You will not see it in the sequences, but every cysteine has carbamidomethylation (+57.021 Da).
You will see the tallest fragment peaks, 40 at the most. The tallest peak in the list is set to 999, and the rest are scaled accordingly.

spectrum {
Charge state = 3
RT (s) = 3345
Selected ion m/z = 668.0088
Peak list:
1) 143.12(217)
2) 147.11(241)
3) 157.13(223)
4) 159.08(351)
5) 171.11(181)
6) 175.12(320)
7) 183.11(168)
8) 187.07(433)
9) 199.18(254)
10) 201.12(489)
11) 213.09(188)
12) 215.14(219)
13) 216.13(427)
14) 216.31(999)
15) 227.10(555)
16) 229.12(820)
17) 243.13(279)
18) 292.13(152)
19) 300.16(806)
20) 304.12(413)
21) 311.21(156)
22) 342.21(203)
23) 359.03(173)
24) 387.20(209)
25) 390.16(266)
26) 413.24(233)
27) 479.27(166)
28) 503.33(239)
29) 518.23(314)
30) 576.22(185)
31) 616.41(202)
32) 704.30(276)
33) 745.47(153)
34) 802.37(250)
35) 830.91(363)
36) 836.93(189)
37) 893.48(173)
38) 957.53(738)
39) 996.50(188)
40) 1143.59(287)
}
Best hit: IDLPEYQGEPDEISIRK
Confidence: confident
Modified residues: none
Theoretical neutral mass: 2001.0055 Da
Precursor error: -0.5 ppm
Matched intensity: 30%
Observed mass: 2001.005 Da
Residues whose order the peaks leave open: I1-D2, P4-Q7, G8-E9, P10-E12, S14-R16
Fragment annotation: b2 (229.12), y8 (957.53), a2 (201.12), y14^2 (830.91), y10 (1143.59), y1 (147.11), y4 (503.33), b3 (342.21), y5 (616.41), y8^2 (479.27)

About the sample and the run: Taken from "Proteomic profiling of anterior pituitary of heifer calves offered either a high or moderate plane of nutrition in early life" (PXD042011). Species of origin: Bos taurus. Frozen pituitary tissue was bead-homogenised and the protein extracted, then digested with the PreOmics iST kit. Label-free LC-MS/MS used an M-Class UPLC coupled to a Q Exactive HF-X in random order. Proteins were quantified with MaxQuant. Sample conditions: material: anterior pituitary; treatment: high plane of nutrition; time: 21 weeks of age. Protease used: trypsin. Fragmentation = HCD.